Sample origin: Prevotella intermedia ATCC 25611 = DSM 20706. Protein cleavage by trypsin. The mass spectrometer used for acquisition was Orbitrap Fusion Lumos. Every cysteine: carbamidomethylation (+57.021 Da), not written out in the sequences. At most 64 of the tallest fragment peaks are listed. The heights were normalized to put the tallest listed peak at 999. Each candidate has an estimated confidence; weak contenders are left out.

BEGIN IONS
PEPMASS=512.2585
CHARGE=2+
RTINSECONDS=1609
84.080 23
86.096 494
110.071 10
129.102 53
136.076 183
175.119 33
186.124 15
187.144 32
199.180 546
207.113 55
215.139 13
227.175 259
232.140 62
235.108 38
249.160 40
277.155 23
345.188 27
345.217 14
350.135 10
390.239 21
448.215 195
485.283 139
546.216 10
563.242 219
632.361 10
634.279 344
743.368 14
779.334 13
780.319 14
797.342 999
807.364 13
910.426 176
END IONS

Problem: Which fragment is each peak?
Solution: 797.342 is y7 | 199.180 is a2 | 86.096 is imm(L/I) | 634.279 is y6 | 227.175 is b2 | 563.242 is y5 | 448.215 is y4 | 136.076 is imm(Y) | 910.426 is y8 | 232.140 is y2 | 207.113 is internal YA-CO | 249.160 is internal LY-CO | 235.108 is internal YA | 175.119 is y1 | 277.155 is internal LY | 390.239 is b3 | 780.319 is y7-NH3 | 779.334 is y7-H2O | 546.216 is y5-NH3 | 350.135 is internal YAD

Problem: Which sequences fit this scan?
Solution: ILYADSEGR - near certain, 99%

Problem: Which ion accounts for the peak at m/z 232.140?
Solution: It is y2 at m/z 232.140: the last 2 residues (GR), charge 1+.